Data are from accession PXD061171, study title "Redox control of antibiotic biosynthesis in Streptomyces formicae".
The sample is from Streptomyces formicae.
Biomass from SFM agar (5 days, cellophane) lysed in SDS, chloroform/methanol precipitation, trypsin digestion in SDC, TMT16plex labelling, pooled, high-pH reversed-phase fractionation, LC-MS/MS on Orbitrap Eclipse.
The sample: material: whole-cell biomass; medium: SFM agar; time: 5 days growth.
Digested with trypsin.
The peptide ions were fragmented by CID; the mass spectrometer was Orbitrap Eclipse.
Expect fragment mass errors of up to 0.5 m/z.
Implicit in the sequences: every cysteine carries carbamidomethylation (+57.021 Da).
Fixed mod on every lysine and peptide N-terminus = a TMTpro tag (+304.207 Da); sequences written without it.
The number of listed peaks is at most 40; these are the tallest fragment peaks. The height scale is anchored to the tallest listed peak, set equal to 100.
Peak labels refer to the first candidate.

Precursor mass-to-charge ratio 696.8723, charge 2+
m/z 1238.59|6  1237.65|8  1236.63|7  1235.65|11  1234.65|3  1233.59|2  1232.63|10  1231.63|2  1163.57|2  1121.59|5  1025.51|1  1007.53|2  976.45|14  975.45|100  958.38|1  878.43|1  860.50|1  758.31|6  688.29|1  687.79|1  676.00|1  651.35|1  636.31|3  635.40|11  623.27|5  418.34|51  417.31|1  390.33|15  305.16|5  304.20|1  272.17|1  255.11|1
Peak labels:
272.17 → y(2)
975.45 → y(9)
418.34 → b(1)
860.50 → b(6)
1007.53 → b(7)
1121.59 → b(8)
390.33 → a(1)
976.45 → y(9) M+1
ID: IPGGCAFNPR (confidence 99%)
Formula: C55[13C]7H98N16[15N]2O16S | Precursor error: -0.3 ppm | Backbone bonds with an ion: 4 of 9 | From protein: Oligopeptide transport system permease protein OppB (KY5_5214, A0A291QF49) | Precursor neutral mass: 1391.730 Da | Residues the ladder does not order: P2-A6, P9-R10